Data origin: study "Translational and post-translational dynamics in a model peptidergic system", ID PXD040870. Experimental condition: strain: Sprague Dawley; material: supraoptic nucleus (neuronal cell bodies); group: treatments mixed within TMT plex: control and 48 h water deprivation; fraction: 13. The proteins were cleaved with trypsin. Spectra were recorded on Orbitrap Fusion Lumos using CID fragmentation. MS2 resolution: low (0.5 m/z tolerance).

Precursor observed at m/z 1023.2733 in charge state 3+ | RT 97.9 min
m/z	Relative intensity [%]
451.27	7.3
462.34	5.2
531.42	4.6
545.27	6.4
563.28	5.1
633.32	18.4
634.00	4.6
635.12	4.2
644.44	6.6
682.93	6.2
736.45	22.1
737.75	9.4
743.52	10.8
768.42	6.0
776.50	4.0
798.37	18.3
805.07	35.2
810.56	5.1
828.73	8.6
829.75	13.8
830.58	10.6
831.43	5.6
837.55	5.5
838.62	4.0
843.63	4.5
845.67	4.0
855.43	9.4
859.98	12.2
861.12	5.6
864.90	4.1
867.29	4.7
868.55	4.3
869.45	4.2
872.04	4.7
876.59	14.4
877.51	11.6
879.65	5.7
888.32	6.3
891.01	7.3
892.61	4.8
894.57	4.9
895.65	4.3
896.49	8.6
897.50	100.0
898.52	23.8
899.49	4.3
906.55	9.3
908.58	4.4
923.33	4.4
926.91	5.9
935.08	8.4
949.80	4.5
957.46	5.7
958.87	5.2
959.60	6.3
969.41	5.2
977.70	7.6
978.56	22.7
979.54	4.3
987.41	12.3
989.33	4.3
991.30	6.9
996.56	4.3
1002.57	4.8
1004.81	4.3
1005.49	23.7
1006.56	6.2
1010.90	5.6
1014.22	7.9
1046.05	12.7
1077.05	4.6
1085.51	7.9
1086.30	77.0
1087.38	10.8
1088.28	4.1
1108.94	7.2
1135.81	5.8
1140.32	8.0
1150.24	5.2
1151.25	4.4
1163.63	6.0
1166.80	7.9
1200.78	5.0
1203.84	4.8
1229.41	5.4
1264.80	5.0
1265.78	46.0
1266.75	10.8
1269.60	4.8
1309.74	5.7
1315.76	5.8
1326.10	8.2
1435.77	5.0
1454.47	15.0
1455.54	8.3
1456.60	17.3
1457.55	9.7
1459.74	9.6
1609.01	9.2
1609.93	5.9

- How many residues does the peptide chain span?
  21 amino acid residues.

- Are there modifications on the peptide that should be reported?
  Yes. On the peptide: a TMTpro tag on the N-terminus, a TMTpro tag on K17 and a TMTpro tag on K21.

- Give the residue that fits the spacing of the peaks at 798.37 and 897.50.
  The gap is 99.13, which matches valine (V), residue mass 99.07.

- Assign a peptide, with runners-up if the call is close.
  (tmtpro)-VSSGYVPPPVATPFVPK(tmtpro)PSTK(tmtpro) (0.99)

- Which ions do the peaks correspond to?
  451.27 is y1, 633.32 is y6++, 644.44 is b10++, 682.93 is y7++, 736.45 is y4, 798.37 is b5, 805.07 is y9++, 855.43 is y10++, 859.98 is y19+++, 891.01 is y11++, 897.50 is b6, 898.52 is b6 isotope, 1086.30 is y15++, 1135.81 is y16++, 1166.80 is b17++, 1265.78 is y6, 1266.75 is y6 isotope, 1459.74 is b12, 1609.01 is y9, 1609.93 is y9 isotope

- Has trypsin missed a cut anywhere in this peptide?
  No site was missed.

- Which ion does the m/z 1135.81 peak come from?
  The signal at m/z 1135.81 corresponds to y16++, namely the last 16 residues (VPPPVATPFVPKPSTK), charge 2+.

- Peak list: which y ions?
  y1, y4, y6, y7, y9, y10, y11, y15, y16 and y19.

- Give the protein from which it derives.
  Zyxin (Zyx, D4A7U1), residues 272 to 292.